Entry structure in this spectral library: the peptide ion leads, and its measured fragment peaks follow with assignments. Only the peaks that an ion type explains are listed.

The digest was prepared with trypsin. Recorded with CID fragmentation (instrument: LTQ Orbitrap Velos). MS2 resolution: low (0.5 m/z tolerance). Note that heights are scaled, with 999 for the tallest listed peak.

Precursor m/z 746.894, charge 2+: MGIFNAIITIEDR
peak 290.13 71 [y2]
peak 302.10 114 [b3]
peak 419.22 254 [y3]
peak 421.33 51 [a4]
peak 532.33 251 [y4]
peak 546.32 156 [b5-NH3]
peak 563.32 70 [b5]
peak 617.36 397 [b6-NH3]
peak 618.44 67 [b6-NH3 M+1]
peak 633.42 825 [y5]
peak 634.37 255 [b6]
peak 635.45 59 [b6 M+1]
peak 728.49 222 [y6-H2O]
peak 729.43 299 [b7-H2O or y6-NH3]
peak 730.43 383 [b7-NH3]
peak 731.51 87 [b7-NH3 M+1]
peak 843.56 150 [b8-NH3]
peak 859.56 999 [y7]
peak 930.60 432 [y8]
peak 931.72 163 [y8 M+1]
peak 943.61 102 [b9-H2O]
peak 961.53 96 [b9]
peak 1044.63 477 [y9]
peak 1045.65 165 [y9 M+1]
peak 1074.73 51 [b10]
peak 1191.74 408 [y10]
peak 1192.70 215 [y10 M+1]
Confidence: firm, 99%